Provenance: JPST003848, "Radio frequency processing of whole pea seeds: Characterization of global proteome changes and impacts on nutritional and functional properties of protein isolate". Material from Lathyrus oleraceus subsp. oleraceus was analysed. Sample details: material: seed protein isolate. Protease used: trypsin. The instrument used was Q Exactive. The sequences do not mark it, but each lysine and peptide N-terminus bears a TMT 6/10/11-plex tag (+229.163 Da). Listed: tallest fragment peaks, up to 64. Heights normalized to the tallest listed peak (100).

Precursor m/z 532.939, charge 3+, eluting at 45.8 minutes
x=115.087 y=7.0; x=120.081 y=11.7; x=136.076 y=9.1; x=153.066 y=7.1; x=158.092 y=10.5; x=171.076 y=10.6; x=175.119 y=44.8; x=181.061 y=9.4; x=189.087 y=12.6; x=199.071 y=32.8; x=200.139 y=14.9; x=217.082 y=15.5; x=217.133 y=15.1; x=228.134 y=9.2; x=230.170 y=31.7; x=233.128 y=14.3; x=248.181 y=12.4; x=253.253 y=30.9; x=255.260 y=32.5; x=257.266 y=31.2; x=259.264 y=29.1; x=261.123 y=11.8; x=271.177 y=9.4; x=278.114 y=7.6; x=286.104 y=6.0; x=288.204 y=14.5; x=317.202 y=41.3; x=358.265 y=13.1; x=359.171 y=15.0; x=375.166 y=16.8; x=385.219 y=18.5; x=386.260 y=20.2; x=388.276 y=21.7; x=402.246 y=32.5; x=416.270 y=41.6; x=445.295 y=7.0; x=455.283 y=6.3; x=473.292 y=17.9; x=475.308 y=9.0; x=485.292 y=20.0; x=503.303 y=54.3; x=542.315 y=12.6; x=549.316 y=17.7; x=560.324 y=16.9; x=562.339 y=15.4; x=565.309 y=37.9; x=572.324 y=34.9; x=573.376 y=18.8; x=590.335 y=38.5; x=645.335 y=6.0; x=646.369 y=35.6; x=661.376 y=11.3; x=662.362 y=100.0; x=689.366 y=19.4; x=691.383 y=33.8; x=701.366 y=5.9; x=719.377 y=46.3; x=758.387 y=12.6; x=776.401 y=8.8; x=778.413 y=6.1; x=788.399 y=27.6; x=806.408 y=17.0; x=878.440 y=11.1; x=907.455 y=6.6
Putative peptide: SVSSESEP(+15.99)FNLR (75%)
Matched peaks: imm. F = 120.081, y1-NH3 = 158.092, y1 = 175.119, int. SE-CO = 189.087, int. SE-H2O = 199.071, int. NL-CO = 200.139, int. SE = 217.082, int. NL = 228.134, intact tag = 230.170, int. P(+15.99)F-CO = 233.128, int. P(+15.99)F = 261.123, y2-NH3 = 271.177, y2 = 288.204, b1 = 317.202, int. P(+15.99)FN = 375.166, y3-NH3 = 385.219, a2 = 388.276, y3 = 402.246, b2 = 416.270, a3 = 475.308, b3-H2O = 485.292, b3 = 503.303, y4 = 549.316, a4 = 562.339, b4-H2O = 572.324, b4 = 590.335, y5-NH3 = 645.335, y5 = 662.362, a5 = 691.383, b5-H2O = 701.366, b5 = 719.377, a6 = 778.413, b6-H2O = 788.399, b6 = 806.408, y7 = 878.440